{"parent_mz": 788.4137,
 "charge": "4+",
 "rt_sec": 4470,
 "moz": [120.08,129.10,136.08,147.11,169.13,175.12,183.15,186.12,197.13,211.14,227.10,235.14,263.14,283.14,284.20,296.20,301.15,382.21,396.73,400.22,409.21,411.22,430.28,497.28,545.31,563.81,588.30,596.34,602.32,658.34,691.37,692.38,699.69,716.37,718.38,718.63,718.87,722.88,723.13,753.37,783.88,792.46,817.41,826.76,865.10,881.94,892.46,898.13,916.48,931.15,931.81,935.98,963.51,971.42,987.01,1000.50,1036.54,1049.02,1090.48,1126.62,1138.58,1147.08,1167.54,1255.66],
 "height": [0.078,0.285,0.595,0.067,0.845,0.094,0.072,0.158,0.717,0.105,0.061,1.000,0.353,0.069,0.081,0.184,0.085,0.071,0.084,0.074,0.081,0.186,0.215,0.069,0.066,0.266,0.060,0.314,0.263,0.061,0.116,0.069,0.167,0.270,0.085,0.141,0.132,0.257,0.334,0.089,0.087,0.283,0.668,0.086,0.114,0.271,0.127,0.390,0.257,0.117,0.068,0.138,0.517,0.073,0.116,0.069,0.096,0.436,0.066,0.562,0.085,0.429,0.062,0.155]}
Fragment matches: 175.12 (y1 +R), 430.28 (y4 +ALA), 545.31 (y5 +D), 602.32 (y6 +G), 716.37 (y7 +N), 817.41 (y8 +T), 409.21 (y8^2), 916.48 (y9 +V), 1126.62 (y11 +PL), 563.81 (y11^2), 1255.66 (y12 +E), 692.38 (y13^2 +K), 935.98 (y18^2), 1000.50 (y19^2 +E), 1049.02 (y20^2 +P), 699.69 (y20^3), 1147.08 (y22^2 +PV), 826.76 (y24^3 +GK), 865.10 (y25^3 +D), 898.13 (y26^3 +V), 931.15 (y27^3 +V), 963.51 (y28^3 +P), 722.88 (y28^4), 263.14 (b2 +YV), 1138.58 (y22-NH3^2), 235.14 (a2), 169.13 (int(VP-CO)), 183.15 (int(PL-CO)), 186.12 (int(GK)), 197.13 (int(VP)), 211.14 (int(PL)), 227.10 (int(PE)), 296.20 (int(VPV)), 301.15 (int(DGK)), 400.22 (int(VDGK)), 411.22 (int(PVVD)), 596.34 (int(PVVDGK)), 136.08 (imm(Y)), 723.13 (y28^4 iso1)
Assignment: YVPVVDGKPVPEGTEAEKEPLVTNGDALAR (confident, 99%)
Chemical formula: C139H224N36O47; Calculated mass: 3149.6245 Da; Error: +0.4 ppm; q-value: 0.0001; Taxon: Marchantia polymorpha; Stretches of unproven order: Y1-V2, G7-K8, P9-V10, G13-E17, P20-L21, A27-A29

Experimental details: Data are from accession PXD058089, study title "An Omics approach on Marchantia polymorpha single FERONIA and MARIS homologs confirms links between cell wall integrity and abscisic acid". The origin of the sample is Marchantia polymorpha. Proteolysis was carried out with trypsin. Spectra were acquired by HCD fragmentation; the instrument was Q Exactive Plus.